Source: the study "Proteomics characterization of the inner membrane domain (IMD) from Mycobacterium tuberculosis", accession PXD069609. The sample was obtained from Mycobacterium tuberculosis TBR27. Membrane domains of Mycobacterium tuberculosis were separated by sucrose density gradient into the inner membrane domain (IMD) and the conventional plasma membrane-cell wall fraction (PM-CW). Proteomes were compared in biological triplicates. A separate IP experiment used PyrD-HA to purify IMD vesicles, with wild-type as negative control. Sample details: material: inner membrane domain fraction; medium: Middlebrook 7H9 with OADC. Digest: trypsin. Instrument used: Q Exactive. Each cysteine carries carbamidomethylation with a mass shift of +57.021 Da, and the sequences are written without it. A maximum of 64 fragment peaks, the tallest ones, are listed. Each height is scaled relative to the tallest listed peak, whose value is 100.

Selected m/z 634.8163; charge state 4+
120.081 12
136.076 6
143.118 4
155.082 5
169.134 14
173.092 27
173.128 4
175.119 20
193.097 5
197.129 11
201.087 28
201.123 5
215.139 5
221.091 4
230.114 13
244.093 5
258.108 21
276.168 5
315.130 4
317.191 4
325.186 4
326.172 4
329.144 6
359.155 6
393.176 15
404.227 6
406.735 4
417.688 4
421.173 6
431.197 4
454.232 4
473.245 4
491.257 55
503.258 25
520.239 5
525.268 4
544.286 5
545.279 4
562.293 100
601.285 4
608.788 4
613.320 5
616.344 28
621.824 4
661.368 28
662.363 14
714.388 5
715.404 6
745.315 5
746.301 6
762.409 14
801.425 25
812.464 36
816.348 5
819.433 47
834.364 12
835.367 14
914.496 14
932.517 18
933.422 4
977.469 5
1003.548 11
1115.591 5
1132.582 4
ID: AEGYVDQAVELTQEALGTVASQTR [0.99]
Mods: none; Calculated monoisotopic mass: 2535.2453 Da; Error: -3.6 ppm; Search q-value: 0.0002; Protein match: Heparin-binding hemagglutinin (hbhA, P9WIP9); Location: 122-145; Species: Mycobacterium tuberculosis; Neutral mass: 2535.236 Da
Peak annotations: 175.119 = y1; 276.168 = y2; 404.227 = y3; 491.257 = y4; 562.293 = y5; 661.368 = y6; 762.409 = y7; 819.433 = y8; 932.517 = y9; 1003.548 = y10; 1132.582 = y11; 201.087 = b2; 258.108 = b3; 421.173 = b4; 520.239 = b5; 834.364 = b8; 933.422 = b9; 473.245 = y4-H2O; 544.286 = y5-H2O; 801.425 = y8-H2O; 914.496 = y9-H2O; 621.824 = y12-H2O++; 745.315 = b7-H2O; 746.301 = b7-NH3; 816.348 = b8-H2O; 173.092 = a2; 230.114 = a3; 393.176 = a4; 173.128 = int(TV-CO); 193.097 = int(GY-CO); 197.129 = int(LT-H2O); 201.123 = int(TV); 215.139 = int(LT); 221.091 = int(GY); 244.093 = int(DQ); 315.130 = int(DQA); 329.144 = int(QEA); 359.155 = int(TQE); 136.076 = imm(Y); 662.363 = y6 13C